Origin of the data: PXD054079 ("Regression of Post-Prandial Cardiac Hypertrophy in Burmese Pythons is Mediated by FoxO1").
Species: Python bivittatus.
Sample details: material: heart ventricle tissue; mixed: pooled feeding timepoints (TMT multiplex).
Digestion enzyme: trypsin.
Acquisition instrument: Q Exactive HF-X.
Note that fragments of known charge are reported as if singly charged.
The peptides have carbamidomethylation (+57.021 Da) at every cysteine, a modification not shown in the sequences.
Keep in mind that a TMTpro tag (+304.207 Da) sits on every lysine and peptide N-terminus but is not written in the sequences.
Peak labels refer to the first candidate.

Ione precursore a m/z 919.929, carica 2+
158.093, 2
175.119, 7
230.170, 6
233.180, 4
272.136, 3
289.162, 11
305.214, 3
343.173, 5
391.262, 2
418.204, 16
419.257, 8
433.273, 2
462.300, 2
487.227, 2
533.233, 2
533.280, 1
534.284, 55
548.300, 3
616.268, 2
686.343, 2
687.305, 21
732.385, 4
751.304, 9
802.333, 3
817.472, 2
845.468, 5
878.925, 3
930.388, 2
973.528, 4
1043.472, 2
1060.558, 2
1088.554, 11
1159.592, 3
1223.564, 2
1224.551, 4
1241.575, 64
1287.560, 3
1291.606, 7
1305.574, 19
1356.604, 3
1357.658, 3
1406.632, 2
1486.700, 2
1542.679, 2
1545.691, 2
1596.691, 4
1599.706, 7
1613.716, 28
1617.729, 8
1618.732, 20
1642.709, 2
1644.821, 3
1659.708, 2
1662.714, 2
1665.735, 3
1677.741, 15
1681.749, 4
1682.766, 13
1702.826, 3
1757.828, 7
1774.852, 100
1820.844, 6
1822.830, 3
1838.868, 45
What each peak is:
175.119,y1
289.162,y2
418.204,y3
533.233,y4
751.304,y6
1305.574,y11
419.257,b1
534.284,b2
732.385,b4
845.468,b5
973.528,b6
1088.554,b7
1159.592,b8
158.093,y1-NH3
272.136,y2-NH3
616.268,y5-CH4SO
687.305,y6-CH4SO
802.333,y7-CH4SO
930.388,y8-CH4SO
1043.472,y9-CH4SO
1241.575,y11-CH4SO
1287.560,y11-H2O
1356.604,y12-CH4SO
1357.658,b10-CH4SO
1486.700,b11-CH4SO
391.262,a1
817.472,a5
1060.558,a7
305.214,intact tag
Proposed peptide: NDPTLQDAM(ox)DENR, probability 99%
Modifications: oxidation on M9 | Bond coverage: 11 of 12 | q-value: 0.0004 | Residues the ladder does not order: P3-T4